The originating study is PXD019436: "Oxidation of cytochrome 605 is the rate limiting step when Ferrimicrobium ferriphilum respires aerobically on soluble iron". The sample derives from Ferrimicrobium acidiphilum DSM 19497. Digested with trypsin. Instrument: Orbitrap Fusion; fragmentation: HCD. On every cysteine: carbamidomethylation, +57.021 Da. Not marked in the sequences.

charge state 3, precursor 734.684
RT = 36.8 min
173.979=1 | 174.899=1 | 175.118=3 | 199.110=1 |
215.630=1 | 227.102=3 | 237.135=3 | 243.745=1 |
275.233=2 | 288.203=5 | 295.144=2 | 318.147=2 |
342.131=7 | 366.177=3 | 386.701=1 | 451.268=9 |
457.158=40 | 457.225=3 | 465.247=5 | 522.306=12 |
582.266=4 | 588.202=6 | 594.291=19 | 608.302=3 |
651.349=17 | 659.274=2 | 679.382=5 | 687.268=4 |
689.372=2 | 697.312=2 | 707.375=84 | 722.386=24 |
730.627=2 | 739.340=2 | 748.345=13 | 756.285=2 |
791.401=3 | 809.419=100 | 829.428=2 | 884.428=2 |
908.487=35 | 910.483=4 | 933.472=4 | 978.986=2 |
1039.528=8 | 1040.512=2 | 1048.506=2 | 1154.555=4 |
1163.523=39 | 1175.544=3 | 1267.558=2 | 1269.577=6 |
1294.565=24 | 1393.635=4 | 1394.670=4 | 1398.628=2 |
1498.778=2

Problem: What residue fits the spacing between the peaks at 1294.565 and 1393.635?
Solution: With a residue mass of 99.068, valine (V) matches the gap of 99.070.

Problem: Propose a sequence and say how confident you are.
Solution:
* HVEVEIPEDDMVSAEAYLR (confidence 99%)

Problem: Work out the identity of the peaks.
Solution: 175.118 [y1], 199.110 [internal PE-CO], 227.102 [internal PE], 237.135 [b2], 288.203 [y2], 318.147 [internal MVS], 342.131 [internal PED], 366.177 [b3], 451.268 [y3], 457.158 [internal PEDD], 465.247 [b4], 522.306 [y4], 582.266 [b10++], 588.202 [internal PEDDM], 594.291 [b5], 651.349 [y5], 679.382 [a6], 687.268 [internal PEDDMV], 707.375 [b6], 722.386 [y6], 739.340 [y13-H2O++], 748.345 [y13++], 791.401 [y7-H2O], 809.419 [y7], 908.487 [y8], 933.472 [b8], 1039.528 [y9], 1048.506 [b9], 1154.555 [y10], 1163.523 [b10], 1269.577 [y11], 1294.565 [b11], 1393.635 [b12], 1398.628 [y12]

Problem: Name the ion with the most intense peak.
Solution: The identity of the m/z 809.419 peak is y7: the last 7 residues (SAEAYLR), charge 1+.

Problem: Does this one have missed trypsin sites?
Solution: No.

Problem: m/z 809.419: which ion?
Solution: m/z 809.419: y7, the last 7 residues (SAEAYLR), charge 1+.

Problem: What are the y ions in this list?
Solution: y1, y2, y3, y4, y5, y6, y7, y8, y9, y10, y11, y12 and y13.